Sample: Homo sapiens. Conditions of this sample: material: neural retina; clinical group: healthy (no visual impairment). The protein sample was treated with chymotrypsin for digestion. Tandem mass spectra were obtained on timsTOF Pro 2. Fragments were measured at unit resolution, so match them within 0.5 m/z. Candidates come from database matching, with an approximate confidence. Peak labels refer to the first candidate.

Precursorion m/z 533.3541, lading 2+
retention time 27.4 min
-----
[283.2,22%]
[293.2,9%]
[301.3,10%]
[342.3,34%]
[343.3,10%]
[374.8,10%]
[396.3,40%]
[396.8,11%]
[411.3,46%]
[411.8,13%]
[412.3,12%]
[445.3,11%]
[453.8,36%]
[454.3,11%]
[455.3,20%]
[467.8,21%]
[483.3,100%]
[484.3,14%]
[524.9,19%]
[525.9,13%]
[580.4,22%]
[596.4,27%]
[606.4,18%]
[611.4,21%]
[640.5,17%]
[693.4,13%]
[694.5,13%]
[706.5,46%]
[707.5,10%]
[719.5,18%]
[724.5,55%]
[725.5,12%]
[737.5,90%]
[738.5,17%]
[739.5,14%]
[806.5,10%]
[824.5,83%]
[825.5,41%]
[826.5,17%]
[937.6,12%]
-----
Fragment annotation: 342.3 = y3 +PIL, 455.3 = y4 +L, 640.5 = y6 +GK, 737.5 = y7 +P, 824.5 = y8 +S, 937.6 = y9 +L, 483.3 = b5, 611.4 = b6 +K, 724.5 = b7 +L, 411.3 = b8²⁺ +P, 467.8 = b9²⁺ +I, 806.5 = y8-H2O, 706.5 = b7-H2O, 301.3 = a3, 484.3 = b5 iso1, 725.5 = b7 iso1, 738.5 = y7 iso1, 825.5 = y8 iso1
Leading candidate: KLSPGKLPIL
Chance of being right: 99%
Competing matches: none
Modifications: none
Calculated monoisotopic mass: 1064.6958 Da
Bonds covered: 9 of 9
Neutral mass: 1064.694 Da